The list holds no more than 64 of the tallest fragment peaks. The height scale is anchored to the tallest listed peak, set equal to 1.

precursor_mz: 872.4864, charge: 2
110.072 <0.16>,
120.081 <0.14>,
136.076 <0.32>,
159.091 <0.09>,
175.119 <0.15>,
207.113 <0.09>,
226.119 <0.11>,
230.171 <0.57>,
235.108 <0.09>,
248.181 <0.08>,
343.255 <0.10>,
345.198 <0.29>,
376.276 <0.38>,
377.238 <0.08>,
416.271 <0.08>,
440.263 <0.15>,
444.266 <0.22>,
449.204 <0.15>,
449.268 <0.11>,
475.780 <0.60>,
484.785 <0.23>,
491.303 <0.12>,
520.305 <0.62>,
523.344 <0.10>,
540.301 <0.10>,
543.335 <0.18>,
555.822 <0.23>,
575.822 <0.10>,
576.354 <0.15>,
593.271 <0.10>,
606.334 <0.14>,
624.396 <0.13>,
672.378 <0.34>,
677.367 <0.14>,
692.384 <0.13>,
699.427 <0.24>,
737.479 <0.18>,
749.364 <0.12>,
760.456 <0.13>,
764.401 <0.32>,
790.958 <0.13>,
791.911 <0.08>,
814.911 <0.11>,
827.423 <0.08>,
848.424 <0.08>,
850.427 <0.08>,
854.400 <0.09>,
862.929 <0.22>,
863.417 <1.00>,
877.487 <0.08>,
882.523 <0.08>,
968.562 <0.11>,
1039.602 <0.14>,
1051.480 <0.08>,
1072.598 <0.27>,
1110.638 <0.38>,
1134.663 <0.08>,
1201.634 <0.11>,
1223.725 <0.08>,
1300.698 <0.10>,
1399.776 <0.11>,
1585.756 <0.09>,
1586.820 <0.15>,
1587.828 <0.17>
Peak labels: 593.271 y4, 1072.598 y8, 1201.634 y9 +E, 1300.698 y10 +V, 1399.776 y11 +V, 345.198 b1 +(tmt)-D, 444.266 b2 +V, 543.335 b3 +V, 672.378 b4 +E, 882.523 b6 +PL, 576.354 b8²⁺ +LR, 1134.663 b8-NH3, 416.271 a2, 136.076 Y immonium, 159.091 W immonium, 230.171 intact tag
Top hit: (tmt)-DVVEPLLRPQWY
Match probability: 0.99
Calculated mass: 1742.9558 Da
Error: +1.4 ppm
Backbone bonds with an ion: 6 of 11
Observed mass: 1742.958 Da

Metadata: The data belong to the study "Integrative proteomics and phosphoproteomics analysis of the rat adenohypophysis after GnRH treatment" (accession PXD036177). Origin (species): Rattus norvegicus. Recorded for this sample: material: adenohypophysis; multiplexed conditions: negative control and GnRH (gonadorelin) treated. Digest: trypsin. Data were collected with HCD fragmentation on Q Exactive HF.